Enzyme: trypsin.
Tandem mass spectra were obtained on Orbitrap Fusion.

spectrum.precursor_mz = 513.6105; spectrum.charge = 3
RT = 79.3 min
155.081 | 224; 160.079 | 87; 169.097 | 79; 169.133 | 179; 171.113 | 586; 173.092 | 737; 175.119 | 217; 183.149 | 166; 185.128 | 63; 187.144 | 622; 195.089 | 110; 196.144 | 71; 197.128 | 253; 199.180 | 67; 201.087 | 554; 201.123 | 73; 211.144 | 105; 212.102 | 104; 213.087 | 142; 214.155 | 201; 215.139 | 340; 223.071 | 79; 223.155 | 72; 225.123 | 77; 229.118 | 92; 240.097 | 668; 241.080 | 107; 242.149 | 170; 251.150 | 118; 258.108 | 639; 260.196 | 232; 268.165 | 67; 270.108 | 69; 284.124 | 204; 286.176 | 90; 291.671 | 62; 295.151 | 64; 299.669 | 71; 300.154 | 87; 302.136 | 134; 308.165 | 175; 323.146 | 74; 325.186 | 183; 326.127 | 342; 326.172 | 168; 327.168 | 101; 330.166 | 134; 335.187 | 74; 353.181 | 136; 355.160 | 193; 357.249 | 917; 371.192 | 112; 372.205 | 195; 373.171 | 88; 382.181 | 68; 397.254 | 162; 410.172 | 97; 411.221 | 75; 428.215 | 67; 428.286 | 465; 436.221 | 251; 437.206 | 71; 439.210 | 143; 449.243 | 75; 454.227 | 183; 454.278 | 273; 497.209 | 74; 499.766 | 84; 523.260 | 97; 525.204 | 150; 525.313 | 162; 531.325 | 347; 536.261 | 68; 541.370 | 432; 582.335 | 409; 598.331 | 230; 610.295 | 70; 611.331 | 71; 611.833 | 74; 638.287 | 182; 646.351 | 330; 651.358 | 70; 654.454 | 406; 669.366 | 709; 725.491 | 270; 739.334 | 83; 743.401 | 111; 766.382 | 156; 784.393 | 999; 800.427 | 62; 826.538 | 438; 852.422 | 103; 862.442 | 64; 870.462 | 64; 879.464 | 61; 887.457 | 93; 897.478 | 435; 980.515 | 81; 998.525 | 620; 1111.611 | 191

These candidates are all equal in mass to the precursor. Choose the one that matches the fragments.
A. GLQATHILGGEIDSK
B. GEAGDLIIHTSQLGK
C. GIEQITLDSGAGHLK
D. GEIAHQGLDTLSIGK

Pick C, GIEQITLDSGAGHLK.

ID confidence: very strong
Fragment ions: [(260.196, "y2"), (397.254, "y3"), (454.278, "y4"), (525.313, "y5"), (582.335, "y6"), (291.671, "y6^2"), (669.366, "y7"), (335.187, "y7^2"), (784.393, "y8"), (897.478, "y9"), (449.243, "y9^2"), (998.525, "y10"), (499.766, "y10^2"), (1111.611, "y11"), (171.113, "b2"), (300.154, "b3"), (428.215, "b4"), (870.462, "b8"), (651.358, "y7-H2O"), (766.382, "y8-H2O"), (879.464, "y9-H2O"), (980.515, "y10-H2O"), (611.331, "y12-H2O^2"), (323.146, "internal GAGH"), (330.166, "internal TLD"), (353.181, "internal IEQ-H2O"), (371.192, "internal IEQ"), (611.833, "y12-H2O^2+i")]
Probably co-isolated: AETAILAPLK, charge 2, m/z 513.81; its peaks: b2 201.087, b3 302.136, y3 357.249, b4 373.171, y4 428.286, y5 541.370, y6 654.454, y7 725.491, y8 826.538